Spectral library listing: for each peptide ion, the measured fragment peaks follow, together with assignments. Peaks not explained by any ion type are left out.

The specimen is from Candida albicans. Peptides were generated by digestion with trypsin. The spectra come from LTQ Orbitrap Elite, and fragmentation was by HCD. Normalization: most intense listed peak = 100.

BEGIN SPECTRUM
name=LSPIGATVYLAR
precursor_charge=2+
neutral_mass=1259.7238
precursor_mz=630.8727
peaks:
136.0766 = 10 imm(Y)
173.1296 = 13 a2
175.1200 = 12 y1
183.1159 = 3 b2-H2O
201.1247 = 10 b2
268.1671 = 11 int. PIG
280.1674 = 9 b3-H2O
298.1775 = 3 b3
339.2040 = 6 int. PIGA
522.3087 = 12 y4
530.8148 = 16 y10^2+
565.3243 = 4 y11-H2O^2+
621.3771 = 8 y5
722.4245 = 19 y6
793.4621 = 11 y7
832.4740 = 4 y8-H2O
850.4827 = 100 y8
963.5678 = 25 y9
1060.6228 = 15 y10
END SPECTRUM
Reliability: high

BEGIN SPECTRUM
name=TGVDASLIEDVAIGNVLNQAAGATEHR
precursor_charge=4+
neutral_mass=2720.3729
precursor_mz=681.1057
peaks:
101.0721 = 24 imm(Q)
102.0559 = 45 imm(E)
110.0723 = 44 imm(H)
129.1032 = 59 int. GV-CO
143.1189 = 19 int. VA-CO
157.0981 = 17 int. GV
157.1346 = 42 int. AI-CO
159.0772 = 36 b2
171.1139 = 21 int. VA
172.0728 = 53 int. GN
173.1296 = 42 int. SL-CO
175.1202 = 63 y1
185.1298 = 30 int. AI
187.1091 = 27 int. VD-CO
200.1405 = 24 int. LN-CO
201.1245 = 43 int. SL
215.1042 = 22 int. VD
227.0678 = 26 int. ED-H2O
228.1361 = 18 int. LN
240.1348 = 20 b3-H2O
245.0783 = 48 int. ED
258.1475 = 17 b3
271.1418 = 60 int. GNV
285.1580 = 24 int. IGN
312.1803 = 53 y2
358.1650 = 25 int. IED
373.1735 = 21 b4
384.2257 = 18 int. IGNV
387.1894 = 21 int. DASL
441.2257 = 17 y3
531.2422 = 17 b6
542.2721 = 27 y4
584.2991 = 24 y11^2+
626.3216 = 42 b7-H2O
644.3285 = 39 b7
670.3310 = 88 y6
710.8526 = 19 y14-NH3^2+
719.3683 = 54 y14^2+
741.3688 = 86 y7
757.4139 = 33 b8
775.9109 = 27 y15^2+
776.4113 = 37 y15^2+ 13C
811.4331 = 29 y16^2+
812.4072 = 100 y8
940.4659 = 42 y9
1001.4863 = 58 b10
1054.5077 = 73 y10
1167.5977 = 50 y11
END SPECTRUM
Reliability: high

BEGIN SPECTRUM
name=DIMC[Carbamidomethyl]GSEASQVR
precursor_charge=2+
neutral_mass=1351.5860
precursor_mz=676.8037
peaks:
104.0538 = 36 imm(M)
133.0438 = 12 imm(C(cam))
175.1200 = 32 y1
201.1245 = 100 a2
218.0610 = 5 int. C[Carbamidomethyl]G
229.1194 = 58 b2
264.0851 = 7 int. MC[Carbamidomethyl]-CO
274.1026 = 6 int. GSE
274.1891 = 5 y2
292.0799 = 12 int. MC[Carbamidomethyl]
305.0915 = 4 int. C[Carbamidomethyl]GS
360.1602 = 6 b3
402.2499 = 5 y3
488.2214 = 5 y9-H2O^2+
489.2798 = 16 y4
497.2254 = 9 y9^2+
560.3182 = 26 y5
689.3611 = 15 y6
776.3940 = 21 y7
815.4042 = 5 y8-H2O
833.4160 = 76 y8
993.4484 = 60 y9
1124.4884 = 22 y10
END SPECTRUM
Reliability: high

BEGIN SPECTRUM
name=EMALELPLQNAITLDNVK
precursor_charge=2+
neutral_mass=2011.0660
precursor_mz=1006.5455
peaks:
102.0559 = 7 a1
147.1137 = 8 y1
157.1345 = 15 int. AL-CO
183.1503 = 11 int. LP-CO
185.1295 = 23 int. AL
203.0862 = 7 int. MA
211.1456 = 9 int. LP
215.1402 = 10 int. IT
233.0967 = 17 a2
243.0828 = 8 b2-H2O
243.1350 = 35 int. LE
261.0921 = 31 b2
314.1181 = 25 b3-H2O
314.1743 = 21 int. ALE
316.1717 = 8 int. MAL
332.1294 = 49 b3
339.2047 = 20 int. PLQ
356.2230 = 7 int. LEL
360.2271 = 9 y3
417.2185 = 8 a4
427.2013 = 14 b4-H2O
427.2608 = 6 int. ALEL
445.2143 = 24 b4
453.2461 = 8 int. PLQN
475.2568 = 13 y4
524.2869 = 18 int. PLQNA
546.2651 = 7 a5
556.2499 = 7 b5-H2O
558.3073 = 5 y10^2+
574.2573 = 23 b5
588.3401 = 11 y5
637.3719 = 15 int. PLQNAI
663.3797 = 11 y12^2+
687.3433 = 5 b6
689.3876 = 36 y6
802.4706 = 11 y7
873.5101 = 10 y8
987.5535 = 16 y9
1098.5872 = 6 y10-NH3
1115.6136 = 8 y10
1228.7001 = 7 y11
1308.7258 = 10 y12-NH3
1325.7513 = 100 y12
1438.8368 = 17 y13
1567.8787 = 9 y14
END SPECTRUM
Reliability: high